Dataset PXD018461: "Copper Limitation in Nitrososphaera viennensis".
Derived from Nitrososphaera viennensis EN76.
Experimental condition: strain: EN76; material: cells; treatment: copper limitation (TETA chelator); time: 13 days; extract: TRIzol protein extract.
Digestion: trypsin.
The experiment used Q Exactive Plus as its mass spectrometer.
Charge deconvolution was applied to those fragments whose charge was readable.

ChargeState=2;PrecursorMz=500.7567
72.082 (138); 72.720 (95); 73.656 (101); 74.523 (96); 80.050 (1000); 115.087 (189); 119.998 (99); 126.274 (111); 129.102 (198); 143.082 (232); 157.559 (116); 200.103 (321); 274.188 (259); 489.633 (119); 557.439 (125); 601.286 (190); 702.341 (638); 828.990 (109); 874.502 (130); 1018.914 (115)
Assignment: AAGVTPDDVR [99%]
Formula: C41H69N13O16
Calculated mass: 999.4985 Da
Mass error: +0.3 ppm
Backbone bonds with an ion: 4 of 9
From protein: Large ribosomal subunit protein P1 (rpl12p, A0A060HQZ0)
Position in protein: 37-46
Observed mass: 999.499 Da
Annotation: immonium V (72.082); a2+ (115.087); b2+ (143.082); b3+ (200.103); y2+ (274.188); y6+ (702.341)